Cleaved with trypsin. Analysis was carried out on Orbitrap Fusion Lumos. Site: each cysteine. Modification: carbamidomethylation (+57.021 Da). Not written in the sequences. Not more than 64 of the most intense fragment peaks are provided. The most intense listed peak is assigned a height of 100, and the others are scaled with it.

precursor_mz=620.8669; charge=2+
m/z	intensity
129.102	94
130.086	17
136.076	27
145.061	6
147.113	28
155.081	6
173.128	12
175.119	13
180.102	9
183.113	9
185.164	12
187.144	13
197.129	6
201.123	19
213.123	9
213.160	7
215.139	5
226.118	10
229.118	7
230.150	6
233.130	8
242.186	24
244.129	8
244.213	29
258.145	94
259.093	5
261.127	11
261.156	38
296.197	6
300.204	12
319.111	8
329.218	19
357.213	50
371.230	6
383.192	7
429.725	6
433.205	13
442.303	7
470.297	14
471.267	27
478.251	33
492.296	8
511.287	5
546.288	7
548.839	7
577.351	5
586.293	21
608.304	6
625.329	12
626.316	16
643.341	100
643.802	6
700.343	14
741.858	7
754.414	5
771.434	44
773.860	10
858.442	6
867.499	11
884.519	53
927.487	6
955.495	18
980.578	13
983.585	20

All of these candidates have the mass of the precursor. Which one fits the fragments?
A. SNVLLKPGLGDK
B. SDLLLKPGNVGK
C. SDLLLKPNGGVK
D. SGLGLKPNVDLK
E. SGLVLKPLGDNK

Select E (SGLVLKPLGDNK).

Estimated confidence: 99%
Interpreted peaks: {"y_1-H2O": 129.102, "y_1-NH3": 130.086, "b_2": 145.061, "y_1": 147.113, "internal LV-CO": 185.164, "internal LV": 213.160, "a_3": 230.150, "internal LK": 242.186, "y_2-NH3": 244.129, "b_3": 258.145, "y_2": 261.156, "a_4": 329.218, "b_4": 357.213, "internal PLGD": 383.192, "y_4": 433.205, "a_5": 442.303, "b_5": 470.297, "y_9++": 492.296, "y_5": 546.288, "y_10++": 548.839, "y_11++": 577.351, "y_6-H2O": 625.329, "y_6-NH3": 626.316, "y_6": 643.341, "y_7-NH3": 754.414, "y_7": 771.434, "y_8-NH3": 867.499, "y_8": 884.519, "b_10": 980.578, "y_9": 983.585}